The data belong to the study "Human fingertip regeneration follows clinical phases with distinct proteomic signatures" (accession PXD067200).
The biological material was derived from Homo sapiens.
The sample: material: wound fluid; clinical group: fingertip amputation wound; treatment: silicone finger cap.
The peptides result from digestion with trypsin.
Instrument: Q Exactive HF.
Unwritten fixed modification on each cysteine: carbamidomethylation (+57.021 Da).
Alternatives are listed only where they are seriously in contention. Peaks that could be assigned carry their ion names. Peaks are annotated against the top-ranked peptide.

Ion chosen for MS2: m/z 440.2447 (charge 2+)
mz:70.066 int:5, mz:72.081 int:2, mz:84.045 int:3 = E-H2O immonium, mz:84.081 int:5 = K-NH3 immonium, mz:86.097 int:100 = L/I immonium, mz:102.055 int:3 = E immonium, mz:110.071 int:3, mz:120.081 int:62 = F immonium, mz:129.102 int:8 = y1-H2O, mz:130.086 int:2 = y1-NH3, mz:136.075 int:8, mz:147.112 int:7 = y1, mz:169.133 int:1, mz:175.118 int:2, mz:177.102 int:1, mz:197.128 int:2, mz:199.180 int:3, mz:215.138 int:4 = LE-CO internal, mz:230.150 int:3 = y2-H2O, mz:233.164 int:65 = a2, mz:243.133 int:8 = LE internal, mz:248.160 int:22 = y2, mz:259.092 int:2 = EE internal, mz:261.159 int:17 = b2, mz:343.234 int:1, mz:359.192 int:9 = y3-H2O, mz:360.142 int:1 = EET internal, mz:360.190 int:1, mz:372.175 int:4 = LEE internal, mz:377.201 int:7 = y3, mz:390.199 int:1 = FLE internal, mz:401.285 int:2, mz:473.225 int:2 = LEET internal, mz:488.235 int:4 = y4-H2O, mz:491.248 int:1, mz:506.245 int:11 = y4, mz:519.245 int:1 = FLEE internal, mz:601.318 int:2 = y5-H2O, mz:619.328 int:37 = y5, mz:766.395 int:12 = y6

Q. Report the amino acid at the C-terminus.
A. Lysine [K].

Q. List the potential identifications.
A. LFLEETK
Estimated confidence: 99%
Close rivals: none

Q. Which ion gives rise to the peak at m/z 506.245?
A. The peak at m/z 506.245 is the ion y4, which here means the last 4 residues (EETK), charge 1+.